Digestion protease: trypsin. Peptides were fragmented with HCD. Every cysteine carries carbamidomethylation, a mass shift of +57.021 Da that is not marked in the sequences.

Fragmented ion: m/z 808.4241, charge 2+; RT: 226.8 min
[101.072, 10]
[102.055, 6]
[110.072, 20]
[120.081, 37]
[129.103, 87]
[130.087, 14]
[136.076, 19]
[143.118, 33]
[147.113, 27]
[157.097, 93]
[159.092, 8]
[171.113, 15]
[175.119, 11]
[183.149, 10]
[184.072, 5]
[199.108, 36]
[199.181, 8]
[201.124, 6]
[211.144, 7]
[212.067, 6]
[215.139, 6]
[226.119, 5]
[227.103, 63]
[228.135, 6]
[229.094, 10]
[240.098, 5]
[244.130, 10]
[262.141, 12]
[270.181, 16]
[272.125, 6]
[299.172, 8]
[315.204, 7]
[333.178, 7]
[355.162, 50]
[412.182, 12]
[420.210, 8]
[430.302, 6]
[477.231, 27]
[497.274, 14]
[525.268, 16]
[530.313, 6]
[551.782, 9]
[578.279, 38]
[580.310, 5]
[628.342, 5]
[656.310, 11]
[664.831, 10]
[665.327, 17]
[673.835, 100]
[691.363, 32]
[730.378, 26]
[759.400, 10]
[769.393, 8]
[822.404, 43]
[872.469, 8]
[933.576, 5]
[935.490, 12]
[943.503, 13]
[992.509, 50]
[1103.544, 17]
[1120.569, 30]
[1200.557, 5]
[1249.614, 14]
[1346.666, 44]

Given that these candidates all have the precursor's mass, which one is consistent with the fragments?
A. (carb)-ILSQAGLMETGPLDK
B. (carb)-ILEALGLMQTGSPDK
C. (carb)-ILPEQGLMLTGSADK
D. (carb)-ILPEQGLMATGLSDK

Candidate C, (carb)-ILPEQGLMLTGSADK. Tally of matched b and y ions: 8 for A, 7 for B, 17 for C and 13 for D.

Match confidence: 0.99
Identified fragments: imm Q 101.072; imm E 102.055; a1 129.103; y1-NH3 130.087; int(GL-CO) 143.118; y1 147.113; b1 157.097; int(GL) 171.113; int(LP-CO) 183.149; int(PE-CO) 199.108; int(LP) 211.144; int(LT) 215.139; int(PE) 227.103; y2-H2O 244.130; y2 262.141; b2 270.181; int(QGL) 299.172; y3 333.178; int(PEQ) 355.162; int(PEQG) 412.182; y4 420.210; y5 477.231; int(PEQGL) 525.268; y11-H2O++ 551.782; y6 578.279; int(PEQGLM) 656.310; y13-H2O++ 664.831; y13-NH3++ 665.327; y13++ 673.835; y7 691.363; y14++ 730.378; y8 822.404; y9 935.490; y10 992.509; y11-NH3 1103.544; y11 1120.569; y12 1249.614; y13 1346.666